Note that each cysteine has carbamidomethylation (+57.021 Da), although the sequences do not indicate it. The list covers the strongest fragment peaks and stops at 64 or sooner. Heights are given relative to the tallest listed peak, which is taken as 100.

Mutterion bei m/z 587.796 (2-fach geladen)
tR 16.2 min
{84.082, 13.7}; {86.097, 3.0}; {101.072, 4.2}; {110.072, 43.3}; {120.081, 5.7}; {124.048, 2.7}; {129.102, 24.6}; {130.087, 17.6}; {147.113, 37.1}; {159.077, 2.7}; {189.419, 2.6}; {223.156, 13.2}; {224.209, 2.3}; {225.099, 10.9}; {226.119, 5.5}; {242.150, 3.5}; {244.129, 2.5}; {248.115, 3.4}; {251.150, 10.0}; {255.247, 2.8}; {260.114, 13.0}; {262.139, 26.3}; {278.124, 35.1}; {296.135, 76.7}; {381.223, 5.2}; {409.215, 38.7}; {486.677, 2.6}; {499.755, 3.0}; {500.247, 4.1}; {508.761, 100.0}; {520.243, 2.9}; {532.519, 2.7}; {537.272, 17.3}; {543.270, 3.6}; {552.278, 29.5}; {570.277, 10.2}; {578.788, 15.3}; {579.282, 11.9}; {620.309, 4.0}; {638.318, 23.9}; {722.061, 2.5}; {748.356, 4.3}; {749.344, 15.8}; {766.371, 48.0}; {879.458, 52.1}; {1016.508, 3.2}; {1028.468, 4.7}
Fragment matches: 147.113: y1, 262.139: y2, 879.458: y7, 1016.508: y8, 508.761: y8++, 552.278: y9++, 159.077: b2, 296.135: b3, 409.215: b4, 537.272: b5, 638.318: b6, 766.371: b7, 1028.468: b9, 129.102: y1-H2O, 130.087: y1-NH3, 244.129: y2-H2O, 748.356: y6-H2O, 499.755: y8-H2O++, 500.247: y8-NH3++, 543.270: y9-H2O++, 278.124: b3-H2O, 520.243: b5-NH3, 620.309: b6-H2O, 749.344: b7-NH3, 381.223: a4, 578.788: parent-H2O++, 579.282: parent-NH3++, 223.156: internal HI-CO, 225.099: internal SH, 242.150: internal IQ, 251.150: internal HI, 84.082: imm(K-NH3), 86.097: imm(L/I), 101.072: imm(Q), 110.072: imm(H), 120.081: imm(F)
Assignment: ASHIQTQFDK
Confidence in the match: firm, 99%
Chemical formula: C51H79N15O17
Theoretical neutral mass: 1173.5778 Da
Intensity explained: 93%
Cleavages seen: 9 of 9
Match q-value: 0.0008
Protein match: Uncharacterized protein (PSYICH_LOCUS665, A0A9P0CKB1)
Location: 34-43
Taxon: Psylliodes chrysocephalus
Observed mass: 1173.577 Da
Order taken from the database: none

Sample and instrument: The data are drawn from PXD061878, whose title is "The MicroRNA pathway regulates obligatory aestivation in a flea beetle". Sampled organism(s): Psylliodes chrysocephalus. The sample: material: whole body, adult females (pool of 4). Digestion: trypsin. MS/MS on Q Exactive, fragmentation by HCD.